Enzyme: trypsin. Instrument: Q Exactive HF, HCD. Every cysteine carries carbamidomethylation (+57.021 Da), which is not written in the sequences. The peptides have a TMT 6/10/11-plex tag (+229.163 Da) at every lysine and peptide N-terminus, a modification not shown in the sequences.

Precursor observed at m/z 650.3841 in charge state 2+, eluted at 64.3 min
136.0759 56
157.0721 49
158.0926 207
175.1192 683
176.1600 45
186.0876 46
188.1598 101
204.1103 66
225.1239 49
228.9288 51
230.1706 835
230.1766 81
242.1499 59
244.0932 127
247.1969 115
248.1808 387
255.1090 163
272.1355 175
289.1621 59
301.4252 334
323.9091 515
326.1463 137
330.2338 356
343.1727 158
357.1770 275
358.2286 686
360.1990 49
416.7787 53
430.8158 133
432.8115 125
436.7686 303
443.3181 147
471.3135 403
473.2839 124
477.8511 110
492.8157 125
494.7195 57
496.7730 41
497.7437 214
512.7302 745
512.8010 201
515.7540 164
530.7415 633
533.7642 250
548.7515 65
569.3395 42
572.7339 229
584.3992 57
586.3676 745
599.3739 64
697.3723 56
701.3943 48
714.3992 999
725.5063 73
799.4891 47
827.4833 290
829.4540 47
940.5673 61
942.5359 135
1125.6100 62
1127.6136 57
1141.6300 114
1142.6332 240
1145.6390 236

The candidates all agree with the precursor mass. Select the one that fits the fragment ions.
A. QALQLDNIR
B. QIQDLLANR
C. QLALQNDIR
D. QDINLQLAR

Option B: QIQDLLANR. Matches (b and y ions) = 3 for A, 14 for B, 5 for C and 3 for D.

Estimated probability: 0.99
Annotated peaks: 158.0926 -> y(1)-NH3, 175.1192 -> y(1), 186.0876 -> int. AN, 230.1706 -> intact tag, 242.1499 -> int. IQ, 244.0932 -> int. QD, 272.1355 -> y(2)-NH3, 289.1621 -> y(2), 330.2338 -> a(1), 343.1727 -> y(3)-NH3, 357.1770 -> int. IQD, 358.2286 -> b(1), 360.1990 -> y(3), 443.3181 -> a(2), 471.3135 -> b(2), 473.2839 -> y(4), 569.3395 -> y(5)-NH3, 586.3676 -> y(5), 599.3739 -> b(3), 697.3723 -> b(4)-NH3, 701.3943 -> y(6), 714.3992 -> b(4), 799.4891 -> a(5), 827.4833 -> b(5), 829.4540 -> y(7), 940.5673 -> b(6), 942.5359 -> y(8)